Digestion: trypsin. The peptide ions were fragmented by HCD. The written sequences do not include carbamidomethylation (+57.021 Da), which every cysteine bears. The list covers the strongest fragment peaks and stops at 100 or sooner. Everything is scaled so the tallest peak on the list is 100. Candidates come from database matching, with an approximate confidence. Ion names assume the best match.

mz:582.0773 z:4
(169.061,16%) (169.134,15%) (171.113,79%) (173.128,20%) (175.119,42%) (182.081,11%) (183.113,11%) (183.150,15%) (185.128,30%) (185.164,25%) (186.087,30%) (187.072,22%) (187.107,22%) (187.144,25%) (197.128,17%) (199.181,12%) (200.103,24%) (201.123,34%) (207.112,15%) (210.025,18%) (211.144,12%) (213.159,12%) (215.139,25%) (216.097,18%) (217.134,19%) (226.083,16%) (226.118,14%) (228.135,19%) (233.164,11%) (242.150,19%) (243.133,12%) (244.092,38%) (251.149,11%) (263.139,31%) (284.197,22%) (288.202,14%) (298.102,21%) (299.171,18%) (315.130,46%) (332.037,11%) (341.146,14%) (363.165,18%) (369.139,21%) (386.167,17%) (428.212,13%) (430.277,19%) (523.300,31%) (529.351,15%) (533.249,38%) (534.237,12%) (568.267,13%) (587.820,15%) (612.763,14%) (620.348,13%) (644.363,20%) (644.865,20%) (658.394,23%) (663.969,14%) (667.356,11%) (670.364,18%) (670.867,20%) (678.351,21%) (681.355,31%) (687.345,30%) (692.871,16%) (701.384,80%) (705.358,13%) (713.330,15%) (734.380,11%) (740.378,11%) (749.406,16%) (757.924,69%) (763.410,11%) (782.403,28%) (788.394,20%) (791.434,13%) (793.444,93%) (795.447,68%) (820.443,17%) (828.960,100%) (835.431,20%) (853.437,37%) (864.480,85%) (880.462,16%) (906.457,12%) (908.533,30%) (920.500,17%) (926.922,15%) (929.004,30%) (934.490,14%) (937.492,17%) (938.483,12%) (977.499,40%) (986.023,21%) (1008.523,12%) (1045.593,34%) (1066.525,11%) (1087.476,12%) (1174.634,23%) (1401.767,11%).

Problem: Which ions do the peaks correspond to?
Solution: 175.119 is y1; 288.202 is y2; 430.277 is y4; 529.351 is y5; 658.394 is y6; 795.447 is y7; 908.533 is y8; 1045.593 is y9; 523.300 is y9^2; 1174.634 is y10; 587.820 is y10^2; 644.363 is y11^2; 1401.767 is y12; 701.384 is y12^2; 757.924 is y13^2; 793.444 is y14^2; 828.960 is y15^2; 864.480 is y16^2; 929.004 is y17^2; 986.023 is y18^2; 171.113 is b2; 284.197 is b3; 692.871 is y12-NH3^2; 749.406 is y13-NH3^2; 820.443 is y15-NH3^2; 185.128 is int LA; 185.164 is int VL-CO; 186.087 is int AN; 213.159 is int VL; 215.139 is int LE-CO; 216.097 is int NE-CO; 226.083 is int NE-H2O; 228.135 is int LN; 242.150 is int VAA; 243.133 is int LE; 244.092 is int NE; 251.149 is int HL; 299.171 is int LAN; 315.130 is int ANE; 386.167 is int ANEA; 428.212 is int LANE; 644.865 is y11^2 iso1

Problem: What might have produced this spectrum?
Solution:
- AVLANEAAALNLEHLHEVAALR	90%

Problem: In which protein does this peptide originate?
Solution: Glutamate-rich protein 3 (ERICH3, Q5RHP9), residues 902 to 923.

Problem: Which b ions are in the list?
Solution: b2 and b3.

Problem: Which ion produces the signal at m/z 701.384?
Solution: mz=701.384; ion=y12^2; description=the last 12 residues (NLEHLHEVAALR), charge 2+

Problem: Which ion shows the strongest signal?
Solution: The signal at m/z 828.960 is annotated y15^2: the last 15 residues (AALNLEHLHEVAALR), charge 2+.